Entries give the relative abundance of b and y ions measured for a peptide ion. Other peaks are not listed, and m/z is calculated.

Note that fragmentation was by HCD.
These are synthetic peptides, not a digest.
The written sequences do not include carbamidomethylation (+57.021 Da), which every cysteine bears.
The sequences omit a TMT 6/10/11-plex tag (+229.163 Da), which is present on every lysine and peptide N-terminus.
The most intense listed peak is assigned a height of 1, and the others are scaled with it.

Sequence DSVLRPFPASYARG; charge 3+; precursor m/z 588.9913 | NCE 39
232.140;0.04 y2
303.178;0.04 y3
345.197;0.46 b1
361.185;0.19 y7++
400.745;0.58 b5++
432.229;0.38 b2
466.241;0.08 y4
522.806;0.27 b7++
531.298;1.00 b3
553.273;0.23 y5
571.332;0.04 b8++
606.851;0.19 b9++
624.310;0.19 y6
644.382;0.35 b4
650.367;0.54 b10++
710.888;0.54 y13++
721.363;0.92 y7
731.898;0.19 b11++
767.417;0.08 b12++
868.431;0.12 y8
965.484;0.73 y9

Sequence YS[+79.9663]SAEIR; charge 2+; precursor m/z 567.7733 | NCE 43
175.119;0.89 y1
288.203;1.00 y2
393.234;0.18 b1
417.246;0.04 y3
488.283;0.04 y4
575.315;0.10 y5
718.301;0.02 b4
847.344;0.03 b5

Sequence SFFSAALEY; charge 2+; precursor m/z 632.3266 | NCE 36
182.081;0.15 y1
317.202;0.04 b1
464.271;0.08 b2
611.339;0.11 b3
698.371;0.29 b4
769.408;0.82 b5
840.445;1.00 b6
953.529;0.14 b7
1082.572;0.04 b8

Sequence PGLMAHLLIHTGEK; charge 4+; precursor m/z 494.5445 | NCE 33
332.197;0.09 y4++
376.276;0.60 y1
384.244;0.15 b2
400.727;0.27 y5++
418.736;0.73 b6++
426.257;0.21 y9+++
438.264;0.21 b10+++
457.269;0.21 y6++
471.946;0.16 b11+++
475.278;0.69 b7++
490.953;0.06 b12+++
497.328;0.59 b3
505.318;0.44 y2
513.811;0.27 y7++
531.820;0.74 b8++
562.340;1.00 y3
570.353;0.43 y8++
588.362;0.35 b9++
628.369;0.62 b4
638.882;0.21 y9++
656.892;0.08 b10++
663.387;0.60 y4
674.401;0.08 y10++
699.406;0.73 b5
800.446;0.17 y5
836.465;0.08 b6
913.530;0.05 y6

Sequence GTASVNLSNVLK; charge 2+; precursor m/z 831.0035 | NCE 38
287.192;0.20 b1
376.276;1.00 y1
388.239;0.31 b2
459.276;0.32 b3
489.360;0.53 y2
546.308;0.51 b4
588.428;0.17 y3
645.377;0.31 b5
702.471;0.15 y4
759.420;0.44 b6
789.503;0.25 y5
872.504;0.20 b7
902.587;0.09 y6
959.536;0.13 b8
1016.630;0.17 y7
1073.579;0.23 b9
1115.699;0.06 y8
1172.647;0.15 b10
1202.731;0.07 y9
1273.768;0.04 y10
1285.731;0.09 b11
1374.815;0.02 y11

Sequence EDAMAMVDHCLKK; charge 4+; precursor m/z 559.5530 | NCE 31
367.270;0.11 y2++
376.276;0.65 y1
381.907;0.61 y5+++
420.250;0.19 y6+++
423.812;0.28 y3++
453.272;0.14 y7+++
474.240;0.07 b2
496.953;0.20 y8+++
503.828;0.74 y4++
520.632;0.11 y9+++
545.277;0.30 b3
572.357;0.77 y5++
587.991;0.06 y11+++
620.645;0.07 b12+++
626.333;0.05 y12+++
629.871;1.00 y6++
676.317;0.27 b4
679.405;0.45 y7++
744.925;0.26 y8++
747.354;0.71 b5
780.444;0.17 y9++
878.395;0.37 b6
977.463;0.08 b7
1092.490;0.25 b8

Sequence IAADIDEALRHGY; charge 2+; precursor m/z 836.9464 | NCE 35
343.254;1.00 b1
376.162;0.63 y3
414.291;0.55 b2
485.328;0.24 b3
532.263;0.13 y4
600.355;0.94 b4
645.347;0.09 y5
649.369;0.52 b10++
713.440;0.15 b5
716.384;0.36 y6
717.899;0.09 b11++
746.409;0.11 b12++
828.466;0.93 b6
845.426;0.86 y7
957.509;0.18 b7
960.453;0.11 y8
1028.546;0.19 b8
1073.537;0.51 y9
1141.630;0.10 b9
1188.564;0.11 y10
1259.601;0.14 y11
1297.731;0.03 b10
1330.639;0.33 y12

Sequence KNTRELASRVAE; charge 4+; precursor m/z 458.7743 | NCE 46
148.060;1.00 y1
219.098;0.42 y2
294.218;0.32 b1++
320.211;0.34 b4+++
351.239;0.58 b2++
363.226;0.18 b5+++
400.920;0.12 b6+++
401.763;0.61 b3++
424.599;0.11 b7+++
453.610;0.39 b8+++
474.267;0.10 y4
544.335;0.19 b5++
561.299;0.58 y5
600.877;0.15 b6++
623.331;0.07 y11++
632.336;0.97 y6
636.395;0.15 b7++
679.911;0.23 b8++
745.420;0.65 y7
874.463;0.34 y8

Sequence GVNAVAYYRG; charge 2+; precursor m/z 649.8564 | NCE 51
232.140;0.08 y2
287.192;0.33 b1
315.156;0.02 y5++
386.260;0.25 b2
395.204;0.06 y3
500.303;1.00 b3
558.267;0.02 y4
571.340;0.96 b4
629.304;0.04 y5
670.409;0.26 b5
728.373;0.01 y6
741.446;0.08 b6
799.410;0.01 y7
913.453;0.01 y8

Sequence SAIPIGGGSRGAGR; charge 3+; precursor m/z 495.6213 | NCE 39
175.119;0.17 y1
232.140;0.02 y2
258.654;0.02 y5++
302.170;0.02 y6++
303.178;0.02 y3
317.202;0.13 b1
330.680;0.02 y7++
359.191;0.04 y8++
360.199;0.14 y4
387.702;0.06 y9++
388.239;0.45 b2
444.244;0.02 y10++
492.770;0.56 y11++
501.323;1.00 b3
549.312;0.07 y12++
563.333;0.02 b10++
584.831;0.06 y13++
598.376;0.01 b4
655.873;0.07 b13++
711.460;0.02 b5
774.397;0.03 y9
887.481;0.01 y10
984.533;0.07 y11